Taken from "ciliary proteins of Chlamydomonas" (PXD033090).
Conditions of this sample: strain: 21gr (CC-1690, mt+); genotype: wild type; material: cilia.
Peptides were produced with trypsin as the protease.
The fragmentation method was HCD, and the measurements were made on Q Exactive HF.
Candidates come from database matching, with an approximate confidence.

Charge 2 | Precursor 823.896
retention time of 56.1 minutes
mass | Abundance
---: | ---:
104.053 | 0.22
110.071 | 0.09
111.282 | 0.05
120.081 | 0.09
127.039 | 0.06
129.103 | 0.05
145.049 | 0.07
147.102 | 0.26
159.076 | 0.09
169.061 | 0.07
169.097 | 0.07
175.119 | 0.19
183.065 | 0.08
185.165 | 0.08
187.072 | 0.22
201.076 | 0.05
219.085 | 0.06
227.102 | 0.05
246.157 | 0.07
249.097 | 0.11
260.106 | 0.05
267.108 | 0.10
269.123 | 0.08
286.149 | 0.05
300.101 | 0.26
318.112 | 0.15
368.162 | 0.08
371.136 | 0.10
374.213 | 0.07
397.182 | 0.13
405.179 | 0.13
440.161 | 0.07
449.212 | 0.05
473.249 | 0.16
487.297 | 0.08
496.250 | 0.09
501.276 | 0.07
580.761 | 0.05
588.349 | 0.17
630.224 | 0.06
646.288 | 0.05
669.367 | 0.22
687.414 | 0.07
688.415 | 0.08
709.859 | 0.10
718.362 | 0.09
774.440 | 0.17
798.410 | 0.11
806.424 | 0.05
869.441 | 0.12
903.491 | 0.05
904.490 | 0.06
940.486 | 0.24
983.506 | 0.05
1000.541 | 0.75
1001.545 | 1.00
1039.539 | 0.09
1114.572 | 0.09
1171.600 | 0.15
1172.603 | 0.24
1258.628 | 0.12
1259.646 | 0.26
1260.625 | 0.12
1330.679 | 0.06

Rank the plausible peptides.
EGMASGNPESVTLQAR, high

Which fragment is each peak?
immonium M at 104.053; a2+ at 159.076; b2-H2O+ at 169.061; y1+ at 175.119; b2+ at 187.072; y2+ at 246.157; GMA internal at 260.106; GNP internal at 269.123; b3-H2O+ at 300.101; b3+ at 318.112; b4-H2O+ at 371.136; y3+ at 374.213; y4+ at 487.297; y5+ at 588.349; b7-NH3+ at 630.224; y6+ at 687.414; y7+ at 774.440; y8+ at 903.491; y8+ isotope at 904.490; y9-NH3+ at 983.506; y9+ at 1000.541; y10+ at 1114.572; y11+ at 1171.600; y12+ at 1258.628

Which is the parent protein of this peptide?
Uncharacterized protein (CHLRE_14g625500v5, A0A2K3CYA2), residues 34 to 49 (not unique: other genes encoding it, 1).

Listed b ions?
b2 and b3.

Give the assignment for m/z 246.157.
m/z 246.157 = y2+; the last 2 residues (AR), charge 1+.

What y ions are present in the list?
y1, y2, y3, y4, y5, y6, y7, y8, y9, y10, y11 and y12.